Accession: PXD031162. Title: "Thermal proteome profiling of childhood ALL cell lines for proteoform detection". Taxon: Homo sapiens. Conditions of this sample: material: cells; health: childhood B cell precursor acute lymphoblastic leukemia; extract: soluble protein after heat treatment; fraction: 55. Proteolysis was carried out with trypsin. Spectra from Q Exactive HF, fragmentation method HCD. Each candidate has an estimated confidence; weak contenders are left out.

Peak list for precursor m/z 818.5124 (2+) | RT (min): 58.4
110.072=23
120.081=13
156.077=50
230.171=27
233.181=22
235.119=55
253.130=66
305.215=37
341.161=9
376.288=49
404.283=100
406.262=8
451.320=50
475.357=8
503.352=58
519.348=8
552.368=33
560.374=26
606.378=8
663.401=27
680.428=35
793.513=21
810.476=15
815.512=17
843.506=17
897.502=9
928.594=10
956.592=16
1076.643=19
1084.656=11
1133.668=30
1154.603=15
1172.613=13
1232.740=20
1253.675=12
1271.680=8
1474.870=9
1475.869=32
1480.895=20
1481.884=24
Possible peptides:
  [+304.2071]-VVGPWIQTK[+304.2071] (99%)
Modified residues: a TMTpro tag on the N-terminus and a TMTpro tag on K9
Monoisotopic mass: 1635.0005 Da
Share of listed intensity explained: 57%
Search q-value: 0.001
Protein: Alpha-actinin-4 (ACTN4, O43707)
Neutral mass: 1635.010 Da
Marked peaks:
  404.283 b_1
  503.352 b_2
  451.320 y_1
  376.288 a_1
  305.215 intact tag
  680.428 y_3
  552.368 y_2
  1133.668 y_7
  663.401 y_3-NH3
  560.374 b_3
  793.513 y_4
  1232.740 y_8
  1076.643 y_6
  843.506 b_5
  815.512 a_5
  956.592 b_6
  1084.656 b_7
  928.594 a_6
  341.161 internal GPW
  475.357 a_2